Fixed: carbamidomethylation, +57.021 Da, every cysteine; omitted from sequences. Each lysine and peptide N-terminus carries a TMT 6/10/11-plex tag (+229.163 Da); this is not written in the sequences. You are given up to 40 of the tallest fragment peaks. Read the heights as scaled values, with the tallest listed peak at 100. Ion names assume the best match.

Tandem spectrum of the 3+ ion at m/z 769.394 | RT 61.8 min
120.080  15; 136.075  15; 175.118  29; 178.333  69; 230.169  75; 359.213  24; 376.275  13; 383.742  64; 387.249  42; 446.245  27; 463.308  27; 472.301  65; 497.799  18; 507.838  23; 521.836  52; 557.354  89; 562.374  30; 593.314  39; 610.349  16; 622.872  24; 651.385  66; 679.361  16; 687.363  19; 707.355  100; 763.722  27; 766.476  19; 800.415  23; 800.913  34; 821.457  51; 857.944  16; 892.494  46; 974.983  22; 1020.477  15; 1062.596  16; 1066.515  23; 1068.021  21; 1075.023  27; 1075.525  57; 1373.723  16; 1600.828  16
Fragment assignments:
ion	m/z
y1 +R	175.118
y4 +KSF	766.476
y4++	383.742
y6++ +LD	497.799
y9 +SYE	1373.723
y9++	687.363
y11++ +PE	800.415
b1 +E	359.213
b2 +S	446.245
b3 +F	593.314
b4 +N	707.355
b7 +PES	1020.477
a4	679.361
prec-NH3+++	763.722
F immonium	120.080
Y immonium	136.075
whole tag	230.169
y11++ 13C	800.913
Top candidate: ESFNPESYELDKSFR, 99%
Mods: only the fixed ones
Chemical formula: C98[13C]8H158N22[15N]2O33
Share of listed intensity explained: 41%
Backbone bonds with an ion: 9 of 14
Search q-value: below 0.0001
Protein match: Selenide, water dikinase 1 (SEPHS1, P49903)
Protein positions: 5-19
Organism: Homo sapiens
Order not fixed by the main ion series: P5-E6, Y8-E9, L10-D11, K12-F14

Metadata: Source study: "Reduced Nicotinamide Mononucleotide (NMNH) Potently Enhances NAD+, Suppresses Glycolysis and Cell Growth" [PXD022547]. The sample analysed here came from Homo sapiens. Recorded for this sample: material: cultured cells. The peptides come from proteins digested with trypsin. The peptide ions were fragmented by HCD; the mass spectrometer was Orbitrap Fusion Lumos.